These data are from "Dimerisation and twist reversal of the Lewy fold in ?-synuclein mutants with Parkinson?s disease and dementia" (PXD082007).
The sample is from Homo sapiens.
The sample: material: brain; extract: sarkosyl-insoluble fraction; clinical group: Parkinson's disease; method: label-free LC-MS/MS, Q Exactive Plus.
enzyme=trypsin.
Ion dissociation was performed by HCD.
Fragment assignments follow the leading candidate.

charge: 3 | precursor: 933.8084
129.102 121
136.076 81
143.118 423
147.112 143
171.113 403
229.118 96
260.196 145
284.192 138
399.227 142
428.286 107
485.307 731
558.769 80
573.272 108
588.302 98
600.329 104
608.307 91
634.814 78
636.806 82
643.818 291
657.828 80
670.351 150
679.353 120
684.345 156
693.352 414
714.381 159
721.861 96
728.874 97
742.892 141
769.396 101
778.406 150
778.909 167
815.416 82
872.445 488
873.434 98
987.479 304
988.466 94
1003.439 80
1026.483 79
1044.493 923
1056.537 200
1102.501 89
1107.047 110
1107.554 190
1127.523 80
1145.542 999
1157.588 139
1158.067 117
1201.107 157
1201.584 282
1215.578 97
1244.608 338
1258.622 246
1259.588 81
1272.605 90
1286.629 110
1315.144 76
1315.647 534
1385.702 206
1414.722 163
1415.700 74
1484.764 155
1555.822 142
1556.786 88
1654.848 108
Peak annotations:
| m/z | ion |
|---|---|
| 147.112 | y1 +K |
| 260.196 | y2 +L |
| 428.286 | y4 +PA |
| 485.307 | y5 +G |
| 600.329 | y6 +D |
| 714.381 | y7 +N |
| 815.416 | y8 +T |
| 872.445 | y9 +G |
| 987.479 | y10 +D |
| 1044.493 | y11 +G |
| 1145.542 | y12 +T |
| 573.272 | y12^2 |
| 1244.608 | y13 +V |
| 1315.647 | y14 +A |
| 1414.722 | y15 +V |
| 1056.537 | y21^2 |
| 1107.047 | y22^2 +T |
| 1157.588 | y23^2 +T |
| 1201.107 | y24^2 +S |
| 1258.622 | y25^2 +D |
| 1315.144 | y26^2 +I |
| 171.113 | b2 +GI |
| 284.192 | b3 +I |
| 399.227 | b4 +D |
| 1286.629 | b12 |
| 643.818 | b12^2 |
| 1385.702 | b13 +V |
| 693.352 | b13^2 |
| 1484.764 | b14 +V |
| 742.892 | b14^2 |
| 1555.822 | b15 +A |
| 778.406 | b15^2 |
| 1654.848 | b16 +V |
| 1158.067 | b23^2 |
| 129.102 | y1-H2O |
| 1026.483 | y11-H2O |
| 1127.523 | y12-H2O |
| 670.351 | b7-H2O |
| 634.814 | b12-H2O^2 |
| 684.345 | b13-H2O^2 |
| 769.396 | b15-H2O^2 |
| 143.118 | a2 |
| 229.118 | int ID |
| 778.909 | b15^2 M+1 |
| 1107.554 | y22^2 M+1 |
Top hit: GIIDSTTGEQRQVVAVTGDGTNDGPALK
Match confidence: secure, 99%
Modified residues: none; Molecular formula: C116H195N35O45; Calculated monoisotopic mass: 2798.4046 Da; Precursor error: -0.4 ppm; Intensity explained: 85%; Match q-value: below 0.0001; Source protein: Plasma membrane calcium-transporting ATPase 3 (ATP2B3, Q16720); Species: Homo sapiens; Residues whose order the peaks leave open: G1-I2, G8-Q12, P25-A26